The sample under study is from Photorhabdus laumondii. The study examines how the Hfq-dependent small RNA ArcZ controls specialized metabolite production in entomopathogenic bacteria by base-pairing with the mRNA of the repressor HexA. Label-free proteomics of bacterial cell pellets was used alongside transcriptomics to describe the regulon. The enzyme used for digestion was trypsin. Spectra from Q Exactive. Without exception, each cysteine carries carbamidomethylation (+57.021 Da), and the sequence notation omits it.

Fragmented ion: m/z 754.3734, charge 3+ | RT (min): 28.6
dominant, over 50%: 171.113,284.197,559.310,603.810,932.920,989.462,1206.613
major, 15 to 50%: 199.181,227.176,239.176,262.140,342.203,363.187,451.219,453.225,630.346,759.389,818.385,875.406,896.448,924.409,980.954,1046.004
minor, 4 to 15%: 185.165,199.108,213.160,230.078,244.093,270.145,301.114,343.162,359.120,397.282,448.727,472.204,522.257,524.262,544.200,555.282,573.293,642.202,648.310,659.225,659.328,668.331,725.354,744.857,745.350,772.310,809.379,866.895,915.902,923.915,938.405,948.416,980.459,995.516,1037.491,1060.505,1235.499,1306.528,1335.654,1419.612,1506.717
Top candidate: AVILDNEGNEPNVHEAPVTDK (very strong)
PTMs: none | Precursor error: +0.5 ppm | Intensity explained: 84% | Bond coverage: 17 of 20 | Protein match: Leucine--tRNA ligase (leuS, Q7N755) | Protein's organism: Photorhabdus laumondii | Neutral mass: 2260.098 Da | Residues the ladder does not order: A1-V2, P17-V18, D20-K21
Fragment assignments:
- 171.113: b2
- 284.197: b3
- 932.920: y17^2
- 1206.613: y11
- 989.462: y18^2
- 559.310: y5
- 603.810: y11^2
- 896.448: y8
- 875.406: y16^2
- 363.187: y3
- 199.181: int(IL-CO)
- 630.346: y6
- 924.409: y17-NH3^2
- 818.385: y15^2
- 980.954: y18-NH3^2
- 759.389: y7
- 262.140: y2
- 342.203: int(ILD)
- 227.176: int(IL)
- 1046.004: y19^2
- 648.310: int(PNVHEA)
- 659.328: y12-H2O^2
- 809.379: y15-H2O^2
- 244.093: int(NE)
- 866.895: y16-NH3^2
- 1506.717: y14
- 725.354: y13^2
- 923.915: y17-H2O^2
- 1335.654: y12
- 745.350: y14-NH3^2
- 995.516: y9
- 472.204: int(LDNE)
- 301.114: int(NEG)
- 397.282: b4
- 359.120: int(DNE)
- 1037.491: b10-H2O
- 668.331: y12^2
- 230.078: int(DN)
- 980.459: y18-H2O^2
- 343.162: int(LDN)
- 185.165: int(VI-CO)
- 555.282: y10^2
- 448.727: y8^2
- 744.857: y14-H2O^2
- 213.160: int(VI)